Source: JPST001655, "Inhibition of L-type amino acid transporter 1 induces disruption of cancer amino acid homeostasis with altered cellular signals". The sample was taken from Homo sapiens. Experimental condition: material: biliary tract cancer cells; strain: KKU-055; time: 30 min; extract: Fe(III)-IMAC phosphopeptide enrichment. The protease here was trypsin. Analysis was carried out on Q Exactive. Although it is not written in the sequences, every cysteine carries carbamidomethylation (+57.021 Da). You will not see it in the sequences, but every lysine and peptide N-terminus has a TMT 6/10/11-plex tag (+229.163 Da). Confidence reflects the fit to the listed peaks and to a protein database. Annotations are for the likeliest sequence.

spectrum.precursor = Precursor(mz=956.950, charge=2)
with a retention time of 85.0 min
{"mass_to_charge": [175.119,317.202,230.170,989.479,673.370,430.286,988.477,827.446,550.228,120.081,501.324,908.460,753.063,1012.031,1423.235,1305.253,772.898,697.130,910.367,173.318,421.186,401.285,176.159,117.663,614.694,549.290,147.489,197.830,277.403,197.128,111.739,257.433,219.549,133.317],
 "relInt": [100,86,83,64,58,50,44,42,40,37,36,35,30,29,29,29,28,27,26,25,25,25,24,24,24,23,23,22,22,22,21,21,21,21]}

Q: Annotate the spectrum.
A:
  175.119 y(1) +R
  421.186 y(3) +MD
  550.228 y(4) +E
  988.477 y(8)
  317.202 b(1) +S
  430.286 b(2) +I
  501.324 b(3) +A
  673.370 b(5) +GD
  827.446 b(7)-H3PO4
  230.170 tag ion

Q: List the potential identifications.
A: SIAGDAT[+79.9663]PLLDEMDR
Estimated probability: 0.99

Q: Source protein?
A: Transcription elongation factor SPT6 (SUPT6H, Q7KZ85), residues 1712 to 1726.

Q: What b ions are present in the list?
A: b1, b2, b3 and b5.

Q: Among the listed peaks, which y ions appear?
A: y1, y3, y4 and y8.

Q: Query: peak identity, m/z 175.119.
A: m/z 175.119 represents y(1), namely the last residue (R), charge 1+.